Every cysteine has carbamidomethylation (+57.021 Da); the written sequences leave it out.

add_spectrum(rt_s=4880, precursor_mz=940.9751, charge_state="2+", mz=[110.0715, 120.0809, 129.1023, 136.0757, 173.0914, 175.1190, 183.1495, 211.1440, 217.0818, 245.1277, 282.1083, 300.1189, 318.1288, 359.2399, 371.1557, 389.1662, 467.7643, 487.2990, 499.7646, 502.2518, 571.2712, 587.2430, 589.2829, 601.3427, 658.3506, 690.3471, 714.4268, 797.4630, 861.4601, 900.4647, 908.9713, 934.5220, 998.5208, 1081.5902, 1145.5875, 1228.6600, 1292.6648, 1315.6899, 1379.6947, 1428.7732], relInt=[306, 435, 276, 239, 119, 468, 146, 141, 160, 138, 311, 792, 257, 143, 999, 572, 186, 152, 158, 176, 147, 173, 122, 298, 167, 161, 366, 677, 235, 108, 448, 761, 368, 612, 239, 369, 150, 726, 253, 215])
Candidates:
1. DTTALSFFHM[+15.9949]LNGAALR [0.99]
Chemical formula: C83H129N23O25S; Precursor error: +5.6 ppm; Share of listed intensity explained: 88%; Cleavages seen: 13 of 16; Protein: Leucine-rich PPR motif-containing protein, mitochondrial (LRPPRC, P42704); Precursor neutral mass: 1879.936 Da; Stretches of unproven order: D1-T2, G13-A14, A15-L16
Fragment matches: 110.0715 is imm(H); 120.0809 is imm(F); 173.0914 is int(TA); 175.1190 is y1; 217.0818 is b2; 300.1189 is b3-H2O; 318.1288 is b3; 359.2399 is y3; 371.1557 is b4-H2O; 389.1662 is b4; 467.7643 is y9-CH4SO^2; 487.2990 is y5; 499.7646 is y9^2; 502.2518 is b5; 571.2712 is b6-H2O; 589.2829 is b6; 601.3427 is y6; 658.3506 is y12-CH4SO^2; 690.3471 is y12^2; 714.4268 is y7; 797.4630 is y8-CH4SO; 861.4601 is y8; 908.9713 is precursor-CH4SO^2; 934.5220 is y9-CH4SO; 998.5208 is y9; 1081.5902 is y10-CH4SO; 1145.5875 is y10; 1228.6600 is y11-CH4SO; 1292.6648 is y11; 1315.6899 is y12-CH4SO; 1379.6947 is y12; 1428.7732 is y13-CH4SO

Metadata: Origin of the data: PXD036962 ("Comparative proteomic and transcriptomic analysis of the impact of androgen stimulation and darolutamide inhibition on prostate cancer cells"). The sample comes from Homo sapiens. Sample details: strain: VCaP; material: prostate cancer cell line. Protein cleavage by trypsin. Recorded with HCD fragmentation (instrument: Q Exactive Plus).